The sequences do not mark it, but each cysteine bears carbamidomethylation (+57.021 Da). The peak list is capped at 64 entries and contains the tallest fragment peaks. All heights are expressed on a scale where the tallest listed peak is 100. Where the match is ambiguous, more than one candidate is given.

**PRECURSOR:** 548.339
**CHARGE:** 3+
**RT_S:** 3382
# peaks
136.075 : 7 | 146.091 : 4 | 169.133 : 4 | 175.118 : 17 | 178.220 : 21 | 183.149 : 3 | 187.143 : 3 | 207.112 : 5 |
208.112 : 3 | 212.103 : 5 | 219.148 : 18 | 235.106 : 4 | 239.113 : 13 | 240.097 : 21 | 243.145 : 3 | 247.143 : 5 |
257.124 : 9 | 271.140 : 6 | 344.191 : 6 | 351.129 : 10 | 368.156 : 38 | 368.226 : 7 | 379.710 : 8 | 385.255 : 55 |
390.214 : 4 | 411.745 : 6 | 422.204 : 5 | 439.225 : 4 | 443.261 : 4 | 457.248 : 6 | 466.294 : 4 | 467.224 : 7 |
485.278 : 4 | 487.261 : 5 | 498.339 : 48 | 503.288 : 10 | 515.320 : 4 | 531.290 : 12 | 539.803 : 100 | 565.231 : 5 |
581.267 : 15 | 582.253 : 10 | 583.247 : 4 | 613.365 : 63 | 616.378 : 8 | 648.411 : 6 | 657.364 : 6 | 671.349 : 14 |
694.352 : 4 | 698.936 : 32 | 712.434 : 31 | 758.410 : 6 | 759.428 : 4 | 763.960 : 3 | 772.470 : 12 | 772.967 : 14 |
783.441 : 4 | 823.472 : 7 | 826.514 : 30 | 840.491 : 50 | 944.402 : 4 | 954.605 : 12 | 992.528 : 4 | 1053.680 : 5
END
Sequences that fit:
* VFTK(+114.04)VKPLLQVTR (secure)
Mods: a diglycine remnant of ubiquitin on K4
Calculated monoisotopic mass: 1641.9930 Da
Matched intensity: 26%
Bond coverage: 9 of 12
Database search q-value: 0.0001
Source protein: Myosin-10 (MYH10, P35580)
Stretches of unproven order: P7-L8, Q10-T12
Explained peaks:
175.118  y1
219.148  a2
243.145  y4-H2O²⁺
247.143  b2
443.261  TK(+114.04)V internal
466.294  y11³⁺
485.278  y4-H2O
503.288  y4
616.378  y5
648.411  y10²⁺
698.936  y11²⁺
712.434  y6-NH3
763.960  y12-NH3²⁺
772.470  y12²⁺
772.967  y12²⁺+i
826.514  y7
954.605  y8
1053.680  y9
Likely also present: QQQVDIPLR/2 at m/z 548.81, with b2 257.124, y3 385.255, y4 498.339, y5 613.365, y7 840.491

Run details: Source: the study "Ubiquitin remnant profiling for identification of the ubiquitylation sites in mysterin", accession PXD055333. Organism(s): Homo sapiens. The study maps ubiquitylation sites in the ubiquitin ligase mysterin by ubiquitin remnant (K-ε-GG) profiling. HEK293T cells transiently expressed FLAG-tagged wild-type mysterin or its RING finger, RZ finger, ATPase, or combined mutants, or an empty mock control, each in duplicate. Conditions of this sample: strain: HEK293T; material: cells; genotype: mysterin RZ finger mutant (H4509A) overexpression; extract: K-ε-GG ubiquitin remnant peptide enrichment. The digesting enzyme was trypsin. The fragmentation method was HCD, and the measurements were made on Orbitrap Fusion Lumos.